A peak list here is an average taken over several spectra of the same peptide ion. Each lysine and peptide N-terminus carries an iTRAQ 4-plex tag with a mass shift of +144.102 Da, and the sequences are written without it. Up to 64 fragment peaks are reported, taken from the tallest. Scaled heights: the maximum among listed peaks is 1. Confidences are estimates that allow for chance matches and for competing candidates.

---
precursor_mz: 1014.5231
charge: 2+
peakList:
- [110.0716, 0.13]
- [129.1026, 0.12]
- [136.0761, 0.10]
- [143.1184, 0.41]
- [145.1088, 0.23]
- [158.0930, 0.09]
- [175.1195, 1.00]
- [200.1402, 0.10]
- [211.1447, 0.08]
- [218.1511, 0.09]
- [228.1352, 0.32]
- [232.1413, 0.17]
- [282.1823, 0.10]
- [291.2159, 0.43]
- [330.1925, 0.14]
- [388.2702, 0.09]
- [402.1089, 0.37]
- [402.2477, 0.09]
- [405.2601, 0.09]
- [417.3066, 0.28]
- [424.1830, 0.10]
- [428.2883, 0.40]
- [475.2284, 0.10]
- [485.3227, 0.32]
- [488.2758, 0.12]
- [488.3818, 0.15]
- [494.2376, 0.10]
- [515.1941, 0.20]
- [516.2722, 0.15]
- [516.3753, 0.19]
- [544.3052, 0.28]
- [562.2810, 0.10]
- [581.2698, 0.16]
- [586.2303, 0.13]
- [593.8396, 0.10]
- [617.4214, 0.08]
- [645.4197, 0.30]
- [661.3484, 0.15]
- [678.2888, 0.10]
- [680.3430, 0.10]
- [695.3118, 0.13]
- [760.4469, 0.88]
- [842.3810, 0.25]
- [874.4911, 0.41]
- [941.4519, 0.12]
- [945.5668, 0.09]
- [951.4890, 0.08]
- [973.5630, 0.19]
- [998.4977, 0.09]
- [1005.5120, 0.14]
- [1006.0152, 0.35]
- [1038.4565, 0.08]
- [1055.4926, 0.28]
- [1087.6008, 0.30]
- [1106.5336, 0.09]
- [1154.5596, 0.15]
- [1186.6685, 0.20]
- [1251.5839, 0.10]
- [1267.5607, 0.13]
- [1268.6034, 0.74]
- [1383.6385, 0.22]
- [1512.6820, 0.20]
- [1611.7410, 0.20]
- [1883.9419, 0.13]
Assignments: {"y(1) +R": 175.1195, "y(4) +GFD": 494.2376, "y(5) +S": 581.2698, "y(6) +N": 695.3118, "y(7) +F": 842.3810, "y(8) +V": 941.4519, "y(9) +N": 1055.4926, "y(10) +V": 1154.5596, "y(11) +N": 1268.6034, "y(12) +D": 1383.6385, "y(13) +E": 1512.6820, "y(14) +V": 1611.7410, "b(1) +K": 417.3066, "b(2) +V": 516.3753, "b(3) +E": 645.4197, "b(4) +D": 760.4469, "b(5) +N": 874.4911, "b(6) +V": 973.5630, "b(7) +N": 1087.6008, "b(7)++": 544.3052, "b(8) +V": 1186.6685, "b(8)++": 593.8396, "y(1)-NH3": 158.0930, "y(6)-NH3": 678.2888, "y(11)-NH3": 1251.5839, "a(2)": 488.3818, "a(3)": 617.4214, "a(6)": 945.5668, "precursor-H2O++": 1005.5120, "precursor-NH3++": 1006.0152, "int(NVFN)": 475.2284, "tag ion": 145.1088}
Rank 1: KVEDNVNVFNSGFDR (0.99)
Explained intensity: 61%
Bonds covered: 12 of 14
Protein: Uncharacterized protein MAL13P1.336 (MAL13P1.336, Q8ID39)
Protein positions: 139-153
Organism: Plasmodium falciparum
Residues the ladder does not order: G12-D14

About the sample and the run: The sample material stems from Plasmodium falciparum. Fragment ions were generated by HCD.